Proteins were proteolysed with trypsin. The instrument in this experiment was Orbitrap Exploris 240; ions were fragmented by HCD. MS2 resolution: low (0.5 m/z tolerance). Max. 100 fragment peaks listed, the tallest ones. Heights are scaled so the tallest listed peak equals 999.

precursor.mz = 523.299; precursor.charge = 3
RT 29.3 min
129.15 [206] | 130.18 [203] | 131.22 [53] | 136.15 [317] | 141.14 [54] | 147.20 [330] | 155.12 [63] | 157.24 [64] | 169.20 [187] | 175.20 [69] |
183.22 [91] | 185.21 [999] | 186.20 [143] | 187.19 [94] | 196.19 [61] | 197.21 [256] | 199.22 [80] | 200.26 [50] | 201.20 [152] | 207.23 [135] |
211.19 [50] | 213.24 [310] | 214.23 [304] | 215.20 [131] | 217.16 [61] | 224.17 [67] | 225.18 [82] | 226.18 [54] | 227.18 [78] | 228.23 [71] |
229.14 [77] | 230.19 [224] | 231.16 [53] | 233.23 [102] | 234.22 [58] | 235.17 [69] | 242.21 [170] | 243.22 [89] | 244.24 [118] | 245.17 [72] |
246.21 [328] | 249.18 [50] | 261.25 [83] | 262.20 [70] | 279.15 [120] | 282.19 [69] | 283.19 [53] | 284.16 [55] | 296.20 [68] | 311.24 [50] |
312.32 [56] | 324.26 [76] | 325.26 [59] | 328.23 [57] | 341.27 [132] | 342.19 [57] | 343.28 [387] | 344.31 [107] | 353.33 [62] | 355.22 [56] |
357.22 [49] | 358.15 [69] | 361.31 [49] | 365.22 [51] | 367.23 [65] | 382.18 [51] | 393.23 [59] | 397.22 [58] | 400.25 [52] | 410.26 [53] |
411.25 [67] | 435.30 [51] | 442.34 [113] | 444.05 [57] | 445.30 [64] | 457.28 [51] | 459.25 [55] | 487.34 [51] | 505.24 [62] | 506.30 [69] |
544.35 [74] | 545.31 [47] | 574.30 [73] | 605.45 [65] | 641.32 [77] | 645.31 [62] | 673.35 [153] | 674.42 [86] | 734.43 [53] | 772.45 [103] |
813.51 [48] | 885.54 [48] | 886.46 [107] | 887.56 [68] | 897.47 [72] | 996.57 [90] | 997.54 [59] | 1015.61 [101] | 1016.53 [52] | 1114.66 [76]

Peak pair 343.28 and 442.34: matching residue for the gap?
Subtraction gives 99.06, which matches the residue mass of valine (V) (99.07).

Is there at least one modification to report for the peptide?
No modification to report.

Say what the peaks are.
147.20 (y1 +K), 246.21 (y2 +V), 343.28 (y3 +P), 442.34 (y4 +V), 605.45 (y5 +Y), 886.46 (y8 +GSH), 1015.61 (y9 +E), 1114.66 (y10 +V), 213.24 (b2 +VI), 341.27 (b3 +Q), 129.15 (y1-H2O), 324.26 (b3-NH3), 185.21 (a2), 136.15 (imm Y), 887.56 (y8 13C), 1016.53 (y9 13C)

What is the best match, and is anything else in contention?
VIQLVEGSHYVPVK
Chance of being right: 0.99